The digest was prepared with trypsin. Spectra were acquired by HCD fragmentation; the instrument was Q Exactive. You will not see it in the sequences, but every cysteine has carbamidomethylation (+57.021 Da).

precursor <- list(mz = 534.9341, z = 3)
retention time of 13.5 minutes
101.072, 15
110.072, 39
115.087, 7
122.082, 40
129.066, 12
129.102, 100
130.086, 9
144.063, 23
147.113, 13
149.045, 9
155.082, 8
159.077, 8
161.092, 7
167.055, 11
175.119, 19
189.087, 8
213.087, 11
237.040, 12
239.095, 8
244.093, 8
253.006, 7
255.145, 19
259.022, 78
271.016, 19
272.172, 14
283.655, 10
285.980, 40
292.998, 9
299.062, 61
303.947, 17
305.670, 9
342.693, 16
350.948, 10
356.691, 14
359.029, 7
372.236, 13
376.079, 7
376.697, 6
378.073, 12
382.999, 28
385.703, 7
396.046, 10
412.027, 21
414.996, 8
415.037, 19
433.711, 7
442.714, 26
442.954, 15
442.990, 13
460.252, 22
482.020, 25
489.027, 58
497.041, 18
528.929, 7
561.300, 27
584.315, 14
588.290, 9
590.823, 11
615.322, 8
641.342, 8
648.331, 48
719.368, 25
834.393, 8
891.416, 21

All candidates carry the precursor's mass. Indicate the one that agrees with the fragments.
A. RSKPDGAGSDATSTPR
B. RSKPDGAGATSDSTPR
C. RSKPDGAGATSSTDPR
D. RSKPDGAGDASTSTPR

It's D: RSKPDGAGDASTSTPR.

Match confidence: firm, 99%
Peaks accounted for: {"y1": 175.119, "int. DGA": 244.093, "y2-17": 255.145, "y2": 272.172, "b5-18^2+": 283.655, "b7^2+": 356.691, "b3": 372.236, "b9-18^2+": 433.711, "b9^2+": 442.714, "y4": 460.252, "prec-18^3+": 528.929, "y5": 561.300, "b5": 584.315, "b6": 641.342, "y6": 648.331, "y7": 719.368, "y8": 834.393, "y9": 891.416}